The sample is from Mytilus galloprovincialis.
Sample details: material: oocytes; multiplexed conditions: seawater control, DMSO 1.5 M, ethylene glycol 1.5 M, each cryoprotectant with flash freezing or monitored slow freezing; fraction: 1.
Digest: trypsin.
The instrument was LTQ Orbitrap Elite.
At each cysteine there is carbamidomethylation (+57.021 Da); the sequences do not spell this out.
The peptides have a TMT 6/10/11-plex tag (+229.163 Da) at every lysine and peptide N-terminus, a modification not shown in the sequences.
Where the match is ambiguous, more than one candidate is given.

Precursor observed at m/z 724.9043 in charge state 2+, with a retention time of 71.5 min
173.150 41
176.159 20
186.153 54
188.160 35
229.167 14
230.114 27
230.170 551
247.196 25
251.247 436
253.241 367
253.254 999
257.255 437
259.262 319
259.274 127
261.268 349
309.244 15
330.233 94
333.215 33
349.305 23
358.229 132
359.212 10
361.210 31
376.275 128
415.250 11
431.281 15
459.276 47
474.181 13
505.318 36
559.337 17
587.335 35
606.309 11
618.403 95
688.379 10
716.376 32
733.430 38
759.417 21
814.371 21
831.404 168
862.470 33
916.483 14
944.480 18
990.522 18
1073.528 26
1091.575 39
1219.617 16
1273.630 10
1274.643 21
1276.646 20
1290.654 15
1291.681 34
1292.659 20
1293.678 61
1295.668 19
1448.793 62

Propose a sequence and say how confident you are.
QTQEDLEK (prob. 99%)

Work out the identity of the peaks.
y1 (376.275) | y2 (505.318) | y3 (618.403) | y4 (733.430) | y5 (862.470) | y6 (990.522) | y7 (1091.575) | b1 (358.229) | b2 (459.276) | b3 (587.335) | b4 (716.376) | b5 (831.404) | b6 (944.480) | b7 (1073.528) | b5-17 (814.371) | a1 (330.233) | a2 (431.281) | a3 (559.337) | a4 (688.379) | precursor (1448.793) | whole tag (230.170)